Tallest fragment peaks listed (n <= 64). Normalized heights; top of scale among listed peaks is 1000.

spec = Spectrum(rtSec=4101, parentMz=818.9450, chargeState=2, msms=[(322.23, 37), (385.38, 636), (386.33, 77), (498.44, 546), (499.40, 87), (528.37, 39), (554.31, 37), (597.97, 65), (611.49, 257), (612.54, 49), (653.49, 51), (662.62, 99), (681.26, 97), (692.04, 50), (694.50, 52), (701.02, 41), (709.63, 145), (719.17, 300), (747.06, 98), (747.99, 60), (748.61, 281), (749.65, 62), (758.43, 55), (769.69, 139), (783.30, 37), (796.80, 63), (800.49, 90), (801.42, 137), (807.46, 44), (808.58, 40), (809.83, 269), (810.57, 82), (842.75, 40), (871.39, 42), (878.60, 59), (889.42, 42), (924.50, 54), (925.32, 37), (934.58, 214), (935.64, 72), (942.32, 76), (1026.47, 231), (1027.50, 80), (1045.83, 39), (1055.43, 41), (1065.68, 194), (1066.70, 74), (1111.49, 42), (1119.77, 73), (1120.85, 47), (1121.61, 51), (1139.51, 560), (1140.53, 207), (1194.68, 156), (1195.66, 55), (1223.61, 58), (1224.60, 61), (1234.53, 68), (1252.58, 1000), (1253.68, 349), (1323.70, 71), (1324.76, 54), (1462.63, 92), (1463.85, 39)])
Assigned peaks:
- 385.38: y3 +PLR
- 498.44: y4 +L
- 611.49: y5 +L
- 748.61: y6 +H
- 934.58: y8 +DA
- 1065.68: y9 +M
- 1194.68: y10 +E
- 597.97: y10^2+
- 1323.70: y11 +E
- 662.62: y11^2+
- 719.17: y12^2+ +L
- 769.69: y13^2+ +T
- 889.42: b8
- 1026.47: b9 +H
- 1139.51: b10 +L
- 1252.58: b11 +L
- 1462.63: b13 +PL
- 554.31: b5-H2O
- 800.49: b7-H2O
- 871.39: b8-H2O
- 1121.61: b10-H2O
- 1234.53: b11-H2O
- 809.83: p-H2O^2+
- 386.33: y3 13C
- 499.40: y4 13C
- 612.54: y5 13C
- 749.65: y6 13C
- 935.64: y8 13C
- 1027.50: b9 13C
- 1066.70: y9 13C
- 1140.53: b10 13C
- 1195.66: y10 13C
- 1253.68: b11 13C
- 1324.76: y11 13C
Leading candidate: VTLEEMDAHLLPLR
ID confidence: firm, 99%
Monoisotopic mass: 1635.8654 Da | Matched intensity: 79% | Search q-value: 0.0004

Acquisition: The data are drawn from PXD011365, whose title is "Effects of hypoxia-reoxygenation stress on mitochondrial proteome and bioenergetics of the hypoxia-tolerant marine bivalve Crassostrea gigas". The sample analysed here came from Magallana gigas. Sample details: material: gill mitochondria. Cleaved with trypsin. Fragmentation type: CID. MS2 resolution: low (0.5 m/z tolerance).